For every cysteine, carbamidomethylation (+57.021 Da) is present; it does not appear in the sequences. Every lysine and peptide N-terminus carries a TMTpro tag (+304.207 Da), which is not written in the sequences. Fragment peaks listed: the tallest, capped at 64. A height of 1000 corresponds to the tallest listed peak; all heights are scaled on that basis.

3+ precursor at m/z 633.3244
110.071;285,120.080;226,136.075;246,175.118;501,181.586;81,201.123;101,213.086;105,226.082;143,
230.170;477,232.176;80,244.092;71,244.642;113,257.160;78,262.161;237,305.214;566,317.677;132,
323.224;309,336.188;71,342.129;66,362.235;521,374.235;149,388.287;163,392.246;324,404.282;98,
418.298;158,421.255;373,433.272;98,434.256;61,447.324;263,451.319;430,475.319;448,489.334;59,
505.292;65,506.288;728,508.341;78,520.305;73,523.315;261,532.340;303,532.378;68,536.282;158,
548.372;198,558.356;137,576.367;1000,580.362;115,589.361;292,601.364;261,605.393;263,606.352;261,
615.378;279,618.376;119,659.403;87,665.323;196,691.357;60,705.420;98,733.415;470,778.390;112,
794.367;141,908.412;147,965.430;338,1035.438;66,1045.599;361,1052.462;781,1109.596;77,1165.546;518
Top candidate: SNQVLSGNEEDFVR [confident, 99%]
PTMs: only the fixed ones; Elemental formula: C74[13C]7H129N21[15N]2O29; Precursor error: +0.6 ppm; Bond coverage: 11 of 13; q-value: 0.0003; Protein match: Interleukin-6 receptor subunit beta (Il6st, Q00560); Location: 832-845; Species: Mus musculus; Precursor neutral mass: 1896.951 Da; Order not fixed by the main ion series: Q3-V4, F12-V13
Fragment ions:
110.071;285 n/a,120.080;226 immonium F,136.075;246 n/a,175.118;501 y1,181.586;81 n/a,201.123;101 n/a,213.086;105 n/a,226.082;143 n/a,
230.170;477 n/a,232.176;80 n/a,244.092;71 n/a,244.642;113 n/a,257.160;78 y2-NH3,262.161;237 n/a,305.214;566 whole tag,317.677;132 n/a,
323.224;309 n/a,336.188;71 n/a,342.129;66 n/a,362.235;521 n/a,374.235;149 n/a,388.287;163 n/a,392.246;324 b1,404.282;98 n/a,
418.298;158 n/a,421.255;373 y3,433.272;98 n/a,434.256;61 n/a,447.324;263 n/a,451.319;430 n/a,475.319;448 n/a,489.334;59 n/a,
505.292;65 n/a,506.288;728 b2,508.341;78 n/a,520.305;73 n/a,523.315;261 n/a,532.340;303 n/a,532.378;68 n/a,536.282;158 y4,
548.372;198 n/a,558.356;137 n/a,576.367;1000 n/a,580.362;115 n/a,589.361;292 n/a,601.364;261 n/a,605.393;263 n/a,606.352;261 a3,
615.378;279 n/a,618.376;119 n/a,659.403;87 n/a,665.323;196 y5,691.357;60 n/a,705.420;98 a4,733.415;470 b4,778.390;112 n/a,
794.367;141 y6,908.412;147 y7,965.430;338 y8,1035.438;66 y9-NH3,1045.599;361 n/a,1052.462;781 y9,1109.596;77 n/a,1165.546;518 y10

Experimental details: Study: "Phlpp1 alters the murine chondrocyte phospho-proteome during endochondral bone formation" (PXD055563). Derived from Mus musculus. The proteins underwent trypsin digestion. What were the spectra measured on? Orbitrap Fusion Lumos.